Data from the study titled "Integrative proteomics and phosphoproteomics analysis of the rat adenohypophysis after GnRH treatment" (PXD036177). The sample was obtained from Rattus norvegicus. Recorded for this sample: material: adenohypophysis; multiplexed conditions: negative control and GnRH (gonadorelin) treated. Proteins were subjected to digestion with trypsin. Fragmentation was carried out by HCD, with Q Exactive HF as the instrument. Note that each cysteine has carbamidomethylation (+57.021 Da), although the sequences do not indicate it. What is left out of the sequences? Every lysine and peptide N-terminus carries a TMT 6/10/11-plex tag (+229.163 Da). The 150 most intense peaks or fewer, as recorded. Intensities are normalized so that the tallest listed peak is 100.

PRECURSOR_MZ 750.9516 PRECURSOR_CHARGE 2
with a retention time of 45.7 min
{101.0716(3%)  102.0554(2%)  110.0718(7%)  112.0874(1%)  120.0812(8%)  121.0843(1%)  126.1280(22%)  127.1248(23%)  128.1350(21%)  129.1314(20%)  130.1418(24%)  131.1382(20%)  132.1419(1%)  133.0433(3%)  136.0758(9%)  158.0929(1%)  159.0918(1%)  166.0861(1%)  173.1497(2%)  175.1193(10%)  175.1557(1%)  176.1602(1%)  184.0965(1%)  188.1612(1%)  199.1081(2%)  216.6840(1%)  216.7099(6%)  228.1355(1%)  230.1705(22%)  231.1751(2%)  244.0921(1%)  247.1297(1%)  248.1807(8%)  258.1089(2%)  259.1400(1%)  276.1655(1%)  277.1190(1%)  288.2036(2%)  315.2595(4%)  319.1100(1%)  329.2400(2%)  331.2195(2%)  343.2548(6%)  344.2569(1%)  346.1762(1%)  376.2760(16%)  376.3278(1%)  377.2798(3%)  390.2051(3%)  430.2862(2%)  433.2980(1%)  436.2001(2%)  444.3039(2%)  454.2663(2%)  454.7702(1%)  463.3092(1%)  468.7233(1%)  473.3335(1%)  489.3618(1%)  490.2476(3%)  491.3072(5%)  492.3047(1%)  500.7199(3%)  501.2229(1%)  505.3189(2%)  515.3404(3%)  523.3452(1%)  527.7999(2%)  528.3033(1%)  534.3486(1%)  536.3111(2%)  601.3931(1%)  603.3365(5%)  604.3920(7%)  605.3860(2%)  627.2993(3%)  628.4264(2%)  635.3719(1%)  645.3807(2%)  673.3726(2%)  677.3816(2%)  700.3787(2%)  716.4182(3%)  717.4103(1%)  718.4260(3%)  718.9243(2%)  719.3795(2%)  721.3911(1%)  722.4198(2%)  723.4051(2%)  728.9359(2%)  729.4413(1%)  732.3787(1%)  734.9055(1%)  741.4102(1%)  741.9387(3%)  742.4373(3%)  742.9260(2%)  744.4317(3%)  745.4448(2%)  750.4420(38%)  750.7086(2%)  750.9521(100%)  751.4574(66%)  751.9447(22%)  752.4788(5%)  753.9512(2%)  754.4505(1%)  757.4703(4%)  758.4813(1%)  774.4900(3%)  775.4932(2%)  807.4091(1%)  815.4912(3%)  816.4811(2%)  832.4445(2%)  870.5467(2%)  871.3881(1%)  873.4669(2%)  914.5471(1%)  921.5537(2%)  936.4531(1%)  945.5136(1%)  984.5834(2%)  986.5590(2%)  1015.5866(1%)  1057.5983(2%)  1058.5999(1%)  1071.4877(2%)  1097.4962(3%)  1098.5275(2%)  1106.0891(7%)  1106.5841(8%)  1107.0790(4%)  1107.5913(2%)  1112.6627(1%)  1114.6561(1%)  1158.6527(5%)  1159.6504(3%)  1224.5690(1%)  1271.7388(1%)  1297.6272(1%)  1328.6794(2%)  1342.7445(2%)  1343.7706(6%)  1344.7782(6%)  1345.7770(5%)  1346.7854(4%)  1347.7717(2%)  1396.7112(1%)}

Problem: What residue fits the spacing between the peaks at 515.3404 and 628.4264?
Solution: Difference 113.0860, in line with leucine or isoleucine (L/I) (residue mass 113.0841).

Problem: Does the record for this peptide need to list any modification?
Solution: Negative.

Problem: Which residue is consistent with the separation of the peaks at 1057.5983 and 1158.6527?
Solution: The gap equals 101.0544 and corresponds to threonine (T), which has a residue mass of 101.0477.

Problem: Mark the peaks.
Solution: 101.0716 = imm Q, 102.0554 = imm E, 112.0874 = imm R-NH3, 126.1280 = reporter ion, 127.1248 = reporter ion, 128.1350 = reporter ion, 129.1314 = reporter ion, 130.1418 = reporter ion, 131.1382 = reporter ion, 132.1419 = reporter ion isotope, 158.0929 = y1-NH3, 175.1193 = y1, 230.1705 = cleaved tag, 231.1751 = cleaved tag isotope, 259.1400 = y2-NH3, 276.1655 = y2, 315.2595 = a1, 343.2548 = b1, 344.2569 = b1 isotope, 444.3039 = b2, 515.3404 = b3, 628.4264 = b4, 741.9387 = precursor-H2O++, 742.4373 = precursor-H2O++ isotope, 744.4317 = y6, 750.9521 = precursor++, 751.4574 = precursor++ isotope, 757.4703 = b5, 870.5467 = b6, 873.4669 = y7, 984.5834 = b7, 986.5590 = y8, 1057.5983 = y9, 1058.5999 = y9 isotope, 1112.6627 = b8, 1158.6527 = y10, 1159.6504 = y10 isotope

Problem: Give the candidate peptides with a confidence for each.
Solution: {"LTALEINQITR": 0.99}

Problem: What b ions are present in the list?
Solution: b1, b2, b3, b4, b5, b6, b7 and b8.

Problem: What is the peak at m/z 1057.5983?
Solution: For m/z 1057.5983, the assignment is y9: the last 9 residues (ALEINQITR), charge 1+.

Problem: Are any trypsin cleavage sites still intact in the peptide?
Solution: No missed cleavages.

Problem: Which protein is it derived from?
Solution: WD repeat-containing protein 35 (Wdr35, A6N6J5), residues 449 to 459.